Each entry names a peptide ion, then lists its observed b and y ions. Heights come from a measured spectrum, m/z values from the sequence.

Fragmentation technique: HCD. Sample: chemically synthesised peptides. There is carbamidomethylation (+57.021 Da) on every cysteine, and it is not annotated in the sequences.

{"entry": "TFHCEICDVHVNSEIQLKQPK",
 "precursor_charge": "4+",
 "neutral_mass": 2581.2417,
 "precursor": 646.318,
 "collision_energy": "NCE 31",
 "peak_list": [[147.113,48,"y1"],[244.166,91,"y2"],[249.123,11,"b2"],[338.131,15,"b5++"],[371.235,10,"y6++"],[372.224,17,"y3"],[386.182,63,"b3"],[427.777,45,"y7++"],[474.268,90,"y12+++"],[500.319,44,"y4"],[507.291,58,"y13+++"],[592.835,41,"y10++"],[613.403,77,"y5"],[650.266,32,"b10++"],[675.255,37,"b5"],[699.800,11,"b11++"],[710.899,57,"y12++"],[733.030,40,"y18+++"],[741.462,64,"y6"],[756.822,17,"b12++"],[760.433,13,"y13++"],[778.716,58,"y19+++"],[788.340,37,"b6"],[800.338,33,"b13++"],[864.859,100,"b14++"],[897.962,39,"y15++"],[921.401,36,"b15++"],[954.504,28,"y16++"],[985.430,16,"b16++"],[1063.397,45,"b8"],[1162.466,12,"b9"],[1184.663,14,"y10"]]}

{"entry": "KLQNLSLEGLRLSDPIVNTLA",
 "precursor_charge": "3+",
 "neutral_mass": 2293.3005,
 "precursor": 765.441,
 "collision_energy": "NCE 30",
 "peak_list": [[203.139,14,"y2"],[242.186,2,"b2"],[304.187,3,"y3"],[370.245,2,"b3"],[418.230,2,"y4"],[463.769,1,"b8++"],[484.288,1,"b4"],[517.298,1,"y5"],[597.372,3,"b5"],[626.872,2,"b11++"],[684.404,2,"b6"],[726.930,4,"b13++"],[727.435,4,"y7"],[784.444,50,"b14++"],[797.488,2,"b7"],[832.970,27,"b15++"],[889.512,100,"b16++"],[926.531,3,"b8"],[939.046,54,"b17++"],[983.552,1,"b9"],[996.068,16,"b18++"],[1046.592,12,"b19++"]]}

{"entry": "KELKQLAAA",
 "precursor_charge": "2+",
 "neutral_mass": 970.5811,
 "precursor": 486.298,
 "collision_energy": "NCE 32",
 "peak_list": [[161.092,100,"y2"],[232.129,12,"y3"],[258.145,13,"b2"],[370.737,12,"b6++"],[371.229,48,"b3"],[406.255,40,"b7++"],[441.774,27,"b8++"],[499.324,20,"b4"],[601.367,21,"y6"],[627.382,19,"b5"],[714.451,29,"y7"],[740.466,26,"b6"],[811.504,68,"b7"],[843.493,26,"y8"],[882.541,10,"b8"]]}

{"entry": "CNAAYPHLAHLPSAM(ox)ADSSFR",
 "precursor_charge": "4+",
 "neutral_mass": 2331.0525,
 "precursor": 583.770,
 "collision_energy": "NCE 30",
 "peak_list": [[175.119,11,"y1"],[275.081,39,"b2"],[322.187,19,"y2"],[346.118,28,"b3"],[407.669,8,"b7++"],[409.219,17,"y3"],[415.179,10,"y7++"],[417.155,18,"b4"],[450.698,4,"y8++"],[478.231,12,"b13+++"],[496.251,100,"y4"],[501.910,3,"b14+++"],[542.740,75,"y10++"],[550.922,9,"b15+++"],[552.603,4,"y15+++"],[568.259,35,"b10++"],[580.218,5,"b5"],[584.954,20,"y16+++"],[599.282,9,"y11++"],[611.278,78,"y5"],[624.801,25,"b11++"],[639.309,8,"y17+++"],[673.327,4,"b12++"],[682.315,99,"y6"],[686.667,16,"y19+++"],[703.330,5,"y13++"],[716.843,7,"b13++"],[752.362,11,"b14++"],[759.872,7,"y14++"],[825.879,4,"b15++"],[828.402,4,"y15++"],[829.351,22,"y7"],[876.928,28,"y16++"],[900.388,15,"y8"],[987.420,18,"y9"],[998.451,3,"b9"],[1084.473,27,"y10"],[1135.510,5,"b10"],[1248.594,4,"b11"]]}